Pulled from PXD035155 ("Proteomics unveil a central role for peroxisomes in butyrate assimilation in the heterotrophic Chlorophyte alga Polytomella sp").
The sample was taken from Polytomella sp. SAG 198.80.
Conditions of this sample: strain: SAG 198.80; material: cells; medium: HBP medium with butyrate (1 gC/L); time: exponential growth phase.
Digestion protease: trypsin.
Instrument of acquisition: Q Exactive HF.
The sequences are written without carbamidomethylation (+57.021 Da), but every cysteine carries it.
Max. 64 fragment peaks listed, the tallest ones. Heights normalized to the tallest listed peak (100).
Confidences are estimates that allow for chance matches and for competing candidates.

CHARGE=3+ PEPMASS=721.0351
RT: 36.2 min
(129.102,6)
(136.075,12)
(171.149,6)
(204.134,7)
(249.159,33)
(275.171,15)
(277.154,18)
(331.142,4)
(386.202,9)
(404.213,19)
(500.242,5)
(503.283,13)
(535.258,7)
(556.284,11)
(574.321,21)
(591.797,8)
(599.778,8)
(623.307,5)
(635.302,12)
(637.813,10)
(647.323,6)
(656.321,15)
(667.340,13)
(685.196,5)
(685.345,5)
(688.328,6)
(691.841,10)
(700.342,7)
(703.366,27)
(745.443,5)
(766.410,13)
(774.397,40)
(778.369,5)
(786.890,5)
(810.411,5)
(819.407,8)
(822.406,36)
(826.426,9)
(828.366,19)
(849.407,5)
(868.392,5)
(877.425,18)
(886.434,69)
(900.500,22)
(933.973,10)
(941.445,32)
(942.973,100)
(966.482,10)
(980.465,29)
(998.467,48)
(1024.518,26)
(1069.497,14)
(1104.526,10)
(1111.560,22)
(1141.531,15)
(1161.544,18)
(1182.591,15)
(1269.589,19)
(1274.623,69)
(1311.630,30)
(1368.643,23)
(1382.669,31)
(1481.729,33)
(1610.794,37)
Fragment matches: y_2 = 204.13 | y_3 = 275.17 | y_4 = 404.21 | y_5 = 503.28 | y_6 = 574.32 | y_7 = 703.37 | y_8 = 774.40 | y_15^2 = 786.89 | y_16^2 = 822.41 | y_17^2 = 886.43 | y_18^2 = 942.97 | y_19^2 = 1024.52 | b_2 = 277.15 | b_6 = 745.44 | b_11 = 1274.62 | b_11^2 = 637.81 | y_1-H2O = 129.10 | y_4-H2O = 386.20 | y_7-H2O = 685.35 | y_15-NH3^2 = 778.37 | y_17-H2O^2 = 877.43 | y_18-H2O^2 = 933.97 | a_2 = 249.16 | Imm-Y = 136.08
Top candidate: LYIQARPMEDGLAEAVEAGK
Probability: 99%
Molecular formula: C94H153N25O31S; Calculated monoisotopic mass: 2160.0885 Da; Mass error: -2.3 ppm; Matched intensity: 49%; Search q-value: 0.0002